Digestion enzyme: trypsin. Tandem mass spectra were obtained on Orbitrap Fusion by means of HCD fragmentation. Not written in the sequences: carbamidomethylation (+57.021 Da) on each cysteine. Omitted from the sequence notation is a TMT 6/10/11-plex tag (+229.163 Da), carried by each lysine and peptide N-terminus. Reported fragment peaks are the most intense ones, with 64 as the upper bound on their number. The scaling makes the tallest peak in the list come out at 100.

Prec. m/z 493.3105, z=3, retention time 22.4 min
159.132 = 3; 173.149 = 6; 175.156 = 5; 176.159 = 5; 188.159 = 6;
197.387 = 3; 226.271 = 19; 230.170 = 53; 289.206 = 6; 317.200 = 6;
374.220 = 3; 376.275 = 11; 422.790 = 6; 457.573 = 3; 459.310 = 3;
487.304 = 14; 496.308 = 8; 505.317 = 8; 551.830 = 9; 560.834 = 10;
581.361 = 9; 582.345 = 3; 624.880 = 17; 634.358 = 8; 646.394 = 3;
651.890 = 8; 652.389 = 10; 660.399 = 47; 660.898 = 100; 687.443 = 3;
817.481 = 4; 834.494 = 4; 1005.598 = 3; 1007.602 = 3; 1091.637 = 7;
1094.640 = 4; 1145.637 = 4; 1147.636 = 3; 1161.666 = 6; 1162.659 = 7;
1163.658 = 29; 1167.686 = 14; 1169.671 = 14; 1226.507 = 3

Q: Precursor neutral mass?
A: 1476.910 Da. Working: subtract the proton mass 1.00728 from the m/z, then multiply by 3.

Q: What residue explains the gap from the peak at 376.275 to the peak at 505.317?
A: That is a gap of 129.042, so it matches glutamate (E) (residue mass 129.043).

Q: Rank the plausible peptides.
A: SGIKEEK
Certainty: almost certain, 99%

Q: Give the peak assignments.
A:
tag ion 230.17
a1 289.21
b1 317.20
b2 374.22
y1 376.28
b4(2+) 422.79
a3 459.31
b3 487.30
y4(2+) 496.31
y2 505.32
b6(2+) 551.83
y6(2+) 581.36
y3 634.36